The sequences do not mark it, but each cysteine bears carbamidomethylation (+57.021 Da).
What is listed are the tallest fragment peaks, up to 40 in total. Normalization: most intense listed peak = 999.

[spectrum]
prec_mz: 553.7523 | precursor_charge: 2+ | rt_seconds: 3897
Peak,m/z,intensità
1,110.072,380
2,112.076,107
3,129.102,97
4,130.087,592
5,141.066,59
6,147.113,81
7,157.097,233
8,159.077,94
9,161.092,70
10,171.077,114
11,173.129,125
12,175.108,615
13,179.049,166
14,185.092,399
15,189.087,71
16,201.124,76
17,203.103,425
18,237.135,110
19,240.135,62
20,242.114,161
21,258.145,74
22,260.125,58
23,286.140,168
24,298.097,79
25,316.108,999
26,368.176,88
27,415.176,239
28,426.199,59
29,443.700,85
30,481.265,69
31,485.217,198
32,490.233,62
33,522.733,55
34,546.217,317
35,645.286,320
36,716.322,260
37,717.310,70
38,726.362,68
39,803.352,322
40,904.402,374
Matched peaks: 179.049 (y1 +C) | 316.108 (y2 +H) | 415.176 (y3 +V) | 546.217 (y4 +M) | 645.286 (y5 +V) | 716.322 (y6 +A) | 803.352 (y7 +S) | 904.402 (y8 +T) | 203.103 (b2 +TT) | 298.097 (y2-H2O) | 443.700 (y8-H2O++) | 185.092 (b2-H2O) | 286.140 (b3-H2O) | 175.108 (a2) | 141.066 (int(SA-H2O)) | 159.077 (int(SA)) | 161.092 (int(TS-CO)) | 171.077 (int(TS-H2O)) | 189.087 (int(TS)) | 237.135 (int(VH)) | 240.135 (int(SAV-H2O)) | 242.114 (int(TSA-H2O)) | 258.145 (int(SAV)) | 260.125 (int(TSA)) | 368.176 (int(MVH)) | 110.072 (imm(H))
Match: TTTSAVMVHC
Confidence in the match: 99%
Precursor error: +0.4 ppm
Matched intensity: 76%
Bond coverage: 8 of 9
Protein match: Liver carboxylesterase 1 (CES1, P23141)
Location: 276-285
Taxon: Homo sapiens
Neutral mass: 1105.490 Da
Residues whose order the peaks leave open: none

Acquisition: The sample under study is from Homo sapiens. Ions fragmented via HCD.